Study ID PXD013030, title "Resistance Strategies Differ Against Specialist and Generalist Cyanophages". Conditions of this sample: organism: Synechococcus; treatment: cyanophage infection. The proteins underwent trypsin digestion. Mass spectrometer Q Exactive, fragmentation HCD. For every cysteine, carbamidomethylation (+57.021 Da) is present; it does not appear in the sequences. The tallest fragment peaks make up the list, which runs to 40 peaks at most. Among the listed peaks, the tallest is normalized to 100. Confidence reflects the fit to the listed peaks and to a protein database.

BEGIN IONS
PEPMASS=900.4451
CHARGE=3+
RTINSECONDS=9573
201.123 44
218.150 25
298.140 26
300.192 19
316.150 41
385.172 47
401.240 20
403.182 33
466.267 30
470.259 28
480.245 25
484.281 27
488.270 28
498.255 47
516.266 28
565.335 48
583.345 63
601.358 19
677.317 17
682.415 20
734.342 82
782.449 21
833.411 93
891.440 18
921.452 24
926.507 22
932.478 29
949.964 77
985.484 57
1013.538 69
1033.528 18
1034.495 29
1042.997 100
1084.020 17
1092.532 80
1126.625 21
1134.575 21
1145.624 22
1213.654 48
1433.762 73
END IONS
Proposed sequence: SLDSLVDAGGDNDNLSISGSHSNLIAK, probability 99%
Modified residues: none; Monoisotopic mass: 2698.3046 Da; Explained intensity: 57%; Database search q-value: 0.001; Precursor neutral mass: 2698.313 Da; Order taken from the database: S1-L2, G10-L15, G19-S20, H21-I25, A26-K27
Fragment ions: 201.123 b2; 218.150 y2; 298.140 b3-H2O; 300.192 internal-SLV; 316.150 b3; 385.172 b4-H2O; 401.240 internal-LSIS; 403.182 b4; 488.270 a5; 498.255 b5-H2O; 516.266 b5; 782.449 y7; 921.452 y18++; 926.507 y9; 949.964 y19++; 985.484 y20++; 1013.538 y10; 1042.997 y21++; 1084.020 y22-NH3++; 1092.532 y22++; 1126.625 y11; 1213.654 y12